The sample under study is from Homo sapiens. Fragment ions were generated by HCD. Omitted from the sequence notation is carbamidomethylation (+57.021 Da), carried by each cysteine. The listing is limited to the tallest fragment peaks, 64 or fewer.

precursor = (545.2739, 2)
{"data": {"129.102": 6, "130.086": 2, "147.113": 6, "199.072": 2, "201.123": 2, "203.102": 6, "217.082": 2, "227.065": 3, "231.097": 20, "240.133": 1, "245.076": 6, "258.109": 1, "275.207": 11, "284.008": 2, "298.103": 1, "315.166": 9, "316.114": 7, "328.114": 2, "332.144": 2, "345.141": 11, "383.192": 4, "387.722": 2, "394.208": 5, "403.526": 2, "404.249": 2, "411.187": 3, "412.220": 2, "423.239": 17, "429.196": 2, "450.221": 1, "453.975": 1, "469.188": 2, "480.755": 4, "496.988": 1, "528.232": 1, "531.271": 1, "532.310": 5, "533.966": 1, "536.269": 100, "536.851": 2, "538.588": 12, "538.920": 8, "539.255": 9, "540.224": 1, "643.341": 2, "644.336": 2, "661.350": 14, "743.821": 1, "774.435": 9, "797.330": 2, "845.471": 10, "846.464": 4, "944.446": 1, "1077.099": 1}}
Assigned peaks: {"129.102": "y1-H2O", "130.086": "y1-NH3", "147.113": "y1", "217.082": "a2", "227.065": "b2-H2O", "245.076": "b2", "258.109": "int. EQ", "275.207": "y2", "298.103": "b3-H2O", "316.114": "b3", "387.722": "y6²⁺", "404.249": "y3", "411.187": "b4-H2O", "423.239": "y7²⁺", "429.196": "b4", "480.755": "y8²⁺", "532.310": "y4", "536.269": "parent-H2O²⁺", "540.224": "b5-H2O", "643.341": "y5-H2O", "661.350": "y5", "774.435": "y6", "797.330": "b7-H2O", "845.471": "y7"}
Possible sequences: {"EDALEQEKK": 0.99}
Formula: C45H76N12O19
Error: -1.6 ppm
Matched intensity: 64%
Cleavages seen: 8 of 8
Protein: C-Jun-amino-terminal kinase-interacting protein 3 (MAPK8IP3, Q9UPT6)
Taxon: Homo sapiens
Precursor neutral mass: 1088.533 Da
Residues whose order the peaks leave open: none